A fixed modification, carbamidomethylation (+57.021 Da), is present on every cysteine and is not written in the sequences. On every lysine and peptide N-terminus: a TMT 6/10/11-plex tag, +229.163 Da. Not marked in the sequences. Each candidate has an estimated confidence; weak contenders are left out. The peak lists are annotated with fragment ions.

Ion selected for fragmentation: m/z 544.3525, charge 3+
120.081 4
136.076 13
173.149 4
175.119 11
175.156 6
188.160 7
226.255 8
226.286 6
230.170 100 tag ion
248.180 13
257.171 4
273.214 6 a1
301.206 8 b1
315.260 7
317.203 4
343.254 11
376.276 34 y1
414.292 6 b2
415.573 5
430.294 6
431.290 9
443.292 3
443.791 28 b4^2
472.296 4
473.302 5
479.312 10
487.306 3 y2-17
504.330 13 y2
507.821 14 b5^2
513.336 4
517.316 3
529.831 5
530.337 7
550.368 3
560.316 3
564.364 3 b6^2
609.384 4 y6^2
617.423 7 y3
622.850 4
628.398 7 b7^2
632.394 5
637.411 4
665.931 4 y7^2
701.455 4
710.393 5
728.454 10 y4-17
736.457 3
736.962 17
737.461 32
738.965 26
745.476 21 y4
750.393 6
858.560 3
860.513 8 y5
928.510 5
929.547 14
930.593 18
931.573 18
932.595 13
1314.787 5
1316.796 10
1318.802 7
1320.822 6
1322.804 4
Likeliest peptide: AIKDQLQK (firm)
PTMs: only the fixed ones
Chemical formula: C65[13C]12H134N15[15N]3O19
Intensity explained: 42%
Protein: Nuclear distribution protein nudE homolog 1 (NDE1, Q9NXR1)
Position in protein: 105-112
Residues whose order the peaks leave open: none

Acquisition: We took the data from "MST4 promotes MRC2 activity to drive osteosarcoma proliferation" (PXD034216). Sample: Homo sapiens. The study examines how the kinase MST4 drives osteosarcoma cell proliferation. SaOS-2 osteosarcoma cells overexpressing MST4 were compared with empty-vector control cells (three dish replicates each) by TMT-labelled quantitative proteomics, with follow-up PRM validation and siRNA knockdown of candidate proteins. Conditions of this sample: strain: SaOS-2; material: osteosarcoma cells; tmt mix: MST4 overexpression and empty vector control, three replicates each. The peptides come from proteins digested with trypsin. Which instrument and fragmentation? Orbitrap Fusion and HCD.